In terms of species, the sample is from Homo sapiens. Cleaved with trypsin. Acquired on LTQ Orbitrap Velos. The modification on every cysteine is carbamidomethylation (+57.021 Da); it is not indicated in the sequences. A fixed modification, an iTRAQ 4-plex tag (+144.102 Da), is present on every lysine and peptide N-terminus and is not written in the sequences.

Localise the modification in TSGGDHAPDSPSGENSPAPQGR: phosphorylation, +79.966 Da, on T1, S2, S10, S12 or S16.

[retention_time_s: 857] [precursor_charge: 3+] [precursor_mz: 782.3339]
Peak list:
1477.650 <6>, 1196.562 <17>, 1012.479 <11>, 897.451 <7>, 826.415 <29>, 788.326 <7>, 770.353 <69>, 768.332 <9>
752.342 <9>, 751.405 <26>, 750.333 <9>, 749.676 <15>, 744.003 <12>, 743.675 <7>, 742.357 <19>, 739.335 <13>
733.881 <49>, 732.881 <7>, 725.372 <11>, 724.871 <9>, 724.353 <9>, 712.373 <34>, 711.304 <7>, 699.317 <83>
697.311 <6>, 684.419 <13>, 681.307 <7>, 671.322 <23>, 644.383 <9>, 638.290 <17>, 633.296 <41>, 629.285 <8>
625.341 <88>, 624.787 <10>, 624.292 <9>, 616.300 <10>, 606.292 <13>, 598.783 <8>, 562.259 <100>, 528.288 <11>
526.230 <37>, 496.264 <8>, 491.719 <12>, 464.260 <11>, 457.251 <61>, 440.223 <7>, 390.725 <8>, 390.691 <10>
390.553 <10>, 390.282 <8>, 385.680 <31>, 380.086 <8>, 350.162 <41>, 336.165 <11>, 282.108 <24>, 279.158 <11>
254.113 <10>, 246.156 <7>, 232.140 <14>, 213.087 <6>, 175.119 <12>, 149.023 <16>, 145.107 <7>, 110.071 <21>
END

With the modification at S10, the peptide reads TSGGDHAPDS(ph)PSGENSPAPQGR. Take y12++ at 598.783 and y12+ at 1196.562: this evidence fits S10 and not S12. Take y7+ at 712.373, y8+ at 826.415 and y12+ at 1196.562: this evidence fits S10 and not S16. Judged by b5+ at 562.259, b6+ at 699.317 and b7+ at 770.353, the fit is to S10 and not to S2.

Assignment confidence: high, 99%
Ions assigned: imm. H = 110.07; intact tag = 145.11; y1+ = 175.12; int PD = 213.09; y2+ = 232.14; b1+ = 246.16; b6++ = 350.16; int PDS(ph) = 380.09; b7++ = 385.68; y4-NH3+ = 440.22; y4+ = 457.25; b9++ = 491.72; b10-H3PO4++ = 526.23; y5+ = 528.29; b5+ = 562.26; y12++ = 598.78; y6+ = 625.34; y13-H3PO4++ = 633.30; a6+ = 671.32; b6-H2O+ = 681.31; b6+ = 699.32; b14-H3PO4++ = 711.30; y7+ = 712.37; y15-H3PO4++ = 739.34; a7+ = 742.36; prec-H3PO4+++ = 749.68; b7-H2O+ = 752.34; b15-H3PO4++ = 768.33; b7+ = 770.35; y15++ = 788.33; y8+ = 826.42; y10+ = 1012.48; y12+ = 1196.56